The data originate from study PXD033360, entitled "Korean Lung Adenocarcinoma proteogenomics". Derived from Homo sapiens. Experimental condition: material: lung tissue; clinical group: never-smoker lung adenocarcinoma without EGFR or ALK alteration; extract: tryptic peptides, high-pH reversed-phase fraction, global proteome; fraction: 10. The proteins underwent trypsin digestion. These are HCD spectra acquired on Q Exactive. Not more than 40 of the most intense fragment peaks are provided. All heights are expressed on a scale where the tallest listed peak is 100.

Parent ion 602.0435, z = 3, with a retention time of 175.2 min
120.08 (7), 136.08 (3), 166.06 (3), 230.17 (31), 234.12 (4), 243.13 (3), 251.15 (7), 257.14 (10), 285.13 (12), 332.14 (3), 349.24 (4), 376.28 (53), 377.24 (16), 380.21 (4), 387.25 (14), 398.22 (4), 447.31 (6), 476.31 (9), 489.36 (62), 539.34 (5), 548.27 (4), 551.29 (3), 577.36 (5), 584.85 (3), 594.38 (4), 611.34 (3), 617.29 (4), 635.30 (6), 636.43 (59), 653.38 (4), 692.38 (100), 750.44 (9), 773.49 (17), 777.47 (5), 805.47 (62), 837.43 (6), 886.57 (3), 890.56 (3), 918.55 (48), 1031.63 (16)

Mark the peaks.
| m/z | ion |
|---|---|
| 376.28 | y1 |
| 489.36 | y2 |
| 636.43 | y3 |
| 773.49 | y4 |
| 387.25 | y4 2+ |
| 886.57 | y5 |
| 377.24 | b1 |
| 476.31 | b2 |
| 577.36 | b3 |
| 692.38 | b4 |
| 805.47 | b5 |
| 918.55 | b6 |
| 1031.63 | b7 |
| 584.85 | b8 2+ |
| 349.24 | a1 |
| 777.47 | a5 |
| 890.56 | a6 |
| 251.15 | int LH |
| 257.14 | int HF-CO |
| 285.13 | int HF |
| 398.22 | int LHF |
| 120.08 | imm(F) |
| 230.17 | intact tag |

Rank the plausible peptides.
{"(tmt)-FVTDLLLHFIK(tmt)": "99%"}